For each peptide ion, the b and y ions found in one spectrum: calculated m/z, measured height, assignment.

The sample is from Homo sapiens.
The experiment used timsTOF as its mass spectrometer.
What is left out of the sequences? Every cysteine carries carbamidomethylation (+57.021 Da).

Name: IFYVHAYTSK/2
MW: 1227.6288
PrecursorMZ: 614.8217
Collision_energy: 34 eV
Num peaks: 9
335.1925 743 y3
498.2558 999 y4
569.2930 474 y5
660.3504 897 b5
706.3519 115 y6
805.4203 269 y7
894.4509 781 b7
968.4836 871 y8
1115.5520 448 y9

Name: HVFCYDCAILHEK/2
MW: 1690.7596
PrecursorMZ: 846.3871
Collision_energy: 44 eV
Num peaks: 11
237.1346 270 b2
413.2143 969 y3
526.2984 899 y4
544.2336 599 b4
822.3239 729 b6
870.4502 500 y7
985.4772 230 y8
1148.5405 749 y9
1166.4757 559 b9
1308.5712 999 y10
1455.6395 110 y11

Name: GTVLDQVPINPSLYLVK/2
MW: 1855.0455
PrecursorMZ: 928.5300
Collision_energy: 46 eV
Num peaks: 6
371.2289 556 b4
486.2558 999 b5
522.3286 599 y4
614.3144 712 b6
713.3828 582 b7
1143.6772 808 y10

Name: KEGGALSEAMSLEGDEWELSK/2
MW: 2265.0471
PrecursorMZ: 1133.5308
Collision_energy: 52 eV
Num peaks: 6
347.2289 947 y3
556.3090 999 b6
772.3835 117 b8
791.3934 545 y6
843.4207 545 b9
963.4418 753 y8

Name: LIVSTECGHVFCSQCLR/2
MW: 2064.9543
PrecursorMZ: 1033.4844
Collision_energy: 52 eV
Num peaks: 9
227.1754 999 b2
448.2337 879 y3
576.2922 719 y4
643.3661 626 b6
663.3243 493 y5
803.3968 386 b7
997.4772 546 b9
1069.4917 626 y8
1206.5507 666 y9